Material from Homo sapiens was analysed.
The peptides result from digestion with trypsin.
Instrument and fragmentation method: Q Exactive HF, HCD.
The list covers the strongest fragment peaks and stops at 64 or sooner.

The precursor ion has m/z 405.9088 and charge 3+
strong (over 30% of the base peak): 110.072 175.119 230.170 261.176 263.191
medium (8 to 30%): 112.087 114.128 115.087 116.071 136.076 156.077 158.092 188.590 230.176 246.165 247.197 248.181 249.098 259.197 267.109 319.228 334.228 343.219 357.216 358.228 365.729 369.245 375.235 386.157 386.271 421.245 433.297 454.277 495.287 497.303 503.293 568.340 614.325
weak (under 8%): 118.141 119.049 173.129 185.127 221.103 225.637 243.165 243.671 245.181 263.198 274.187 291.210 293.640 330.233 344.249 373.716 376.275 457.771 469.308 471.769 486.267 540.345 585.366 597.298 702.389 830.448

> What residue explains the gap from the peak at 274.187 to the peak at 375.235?
A residue mass of 101.048, that of threonine (T), matches the observed gap of 101.048.

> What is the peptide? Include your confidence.
- [TMT6plex]-RQAQQTVR 0.99

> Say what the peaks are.
ion	m/z
imm. R-NH3	112.087
y1-NH3	158.092
y1	175.119
cleaved tag	230.170
y2	274.187
b4 2+	357.216
y3	375.235
b1	386.271
b5 2+	421.245
b6 2+	471.769
y4-NH3	486.267
b2-NH3	497.303
y4	503.293
b3-NH3	568.340
b3	585.366
y5-NH3	614.325
y6	702.389
y7	830.448

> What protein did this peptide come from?
Stalled ribosome sensor GCN1 (GCN1, Q92616), residues 582 to 589.

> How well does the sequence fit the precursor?
Calc. m/z 405.9088, error -0.1 ppm.

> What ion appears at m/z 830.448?
m/z 830.448, ion y7, the last 7 residues (QAQQTVR), charge 1+.

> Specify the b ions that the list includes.
b1, b3, b4, b5 and b6.